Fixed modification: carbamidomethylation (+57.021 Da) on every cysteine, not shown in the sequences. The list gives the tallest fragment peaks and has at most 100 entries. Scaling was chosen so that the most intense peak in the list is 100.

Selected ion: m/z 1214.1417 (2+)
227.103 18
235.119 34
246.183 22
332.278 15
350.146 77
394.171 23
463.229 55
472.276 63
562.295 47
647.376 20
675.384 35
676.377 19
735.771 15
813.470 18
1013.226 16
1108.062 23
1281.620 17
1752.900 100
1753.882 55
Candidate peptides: {"VLPHDIPGTNNDIIDVLEPEVK": 0.90}
Modifications: none; Calculated monoisotopic mass: 2426.2693 Da; Precursor mass error: -0.2 ppm; Neutral mass: 2426.269 Da; Residues the ladder does not order: V1-L2, P3-D5, P7-D15, V16-E18, P19-E20, V21-K22
Ion assignments:
246.183 y2
472.276 y4
813.470 y7
1752.900 y16
1108.062 y20^2
562.295 b5
675.384 b6
227.103 internal EP
235.119 internal PH
350.146 internal PHD
463.229 internal LPHD

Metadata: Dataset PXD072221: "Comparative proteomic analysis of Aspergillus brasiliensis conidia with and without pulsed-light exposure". The sample was sourced from Aspergillus brasiliensis CBS 101740. Sample details: strain: CBS 101740; material: conidia; treatment: untreated control; dose: 0 J/cm2. Proteins were digested with trypsin. MS/MS acquired on Q Exactive HF.